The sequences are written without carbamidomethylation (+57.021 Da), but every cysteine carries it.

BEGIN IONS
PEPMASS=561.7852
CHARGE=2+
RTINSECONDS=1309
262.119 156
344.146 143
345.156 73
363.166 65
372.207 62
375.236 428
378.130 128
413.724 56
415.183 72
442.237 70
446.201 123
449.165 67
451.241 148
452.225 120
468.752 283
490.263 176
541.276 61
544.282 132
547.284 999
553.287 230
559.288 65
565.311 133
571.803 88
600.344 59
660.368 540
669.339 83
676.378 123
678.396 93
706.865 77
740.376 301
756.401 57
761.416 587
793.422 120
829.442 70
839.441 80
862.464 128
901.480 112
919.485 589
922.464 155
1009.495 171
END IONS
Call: DAPVAAM(+15.99)YLR - 90%
PTMs: oxidation on M7 | Error: +1.7 ppm | Intensity explained: 20% | Bond coverage: 4 of 9 | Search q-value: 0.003 | Protein: Pentapeptide repeat protein (MXAN_5913, Q1CZX3) | Position in protein: 271-280 | Species: Myxococcus xanthus | Neutral mass: 1121.556 Da | Residues whose order the peaks leave open: D1-A2, A6-R10
Peak identities:
| m/z | ion |
|---|---|
| 468.75 | y8++ |
| 669.34 | y5 |
| 676.38 | y6-CH4SO |
| 740.38 | y6 |
| 839.44 | y7 |
| 919.49 | y8-NH3 |

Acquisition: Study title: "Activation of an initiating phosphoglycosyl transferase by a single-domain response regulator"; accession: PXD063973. Species sampled: Myxococcus xanthus DK 1622. Recorded for this sample: strain: DK1622 background; material: cells. Protein digestion was performed with trypsin. MS2 spectra: HCD, acquired on Orbitrap Exploris 480.